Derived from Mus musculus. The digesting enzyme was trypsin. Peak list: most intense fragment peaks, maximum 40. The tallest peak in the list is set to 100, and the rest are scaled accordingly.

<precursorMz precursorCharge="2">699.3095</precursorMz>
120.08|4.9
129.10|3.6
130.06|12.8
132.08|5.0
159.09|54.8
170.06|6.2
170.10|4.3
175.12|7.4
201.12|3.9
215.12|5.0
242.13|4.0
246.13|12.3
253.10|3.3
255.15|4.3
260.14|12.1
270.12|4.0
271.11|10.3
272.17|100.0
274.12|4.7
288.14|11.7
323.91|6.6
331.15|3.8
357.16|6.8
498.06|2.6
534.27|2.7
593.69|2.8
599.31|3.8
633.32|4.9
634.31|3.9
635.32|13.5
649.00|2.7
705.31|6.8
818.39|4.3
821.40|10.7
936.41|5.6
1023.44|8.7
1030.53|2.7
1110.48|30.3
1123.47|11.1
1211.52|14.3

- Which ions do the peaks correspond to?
  175.12 y1, 272.17 y2, 534.27 y4, 635.32 y5, 821.40 y6, 936.41 y7, 1023.44 y8, 1110.48 y9, 1211.52 y10, 288.14 b2, 255.15 y2-NH3, 270.12 b2-H2O, 357.16 b3-H2O, 260.14 a2, 120.08 F immonium, 159.09 W immonium

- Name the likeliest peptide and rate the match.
  WTSSDWTFDPR
Estimated probability: 99%
Other contenders: -

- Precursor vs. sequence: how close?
  That is an error of -0.2 ppm, since the calculated m/z is 699.3097.

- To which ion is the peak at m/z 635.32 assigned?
  m/z 635.32 is identified as y5, representing the last 5 residues (TFDPR), charge 1+.

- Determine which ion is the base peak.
  Peak at m/z 272.17, assigned y2: the last 2 residues (PR), charge 1+.

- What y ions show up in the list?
  y1, y2, y4, y5, y6, y7, y8, y9 and y10.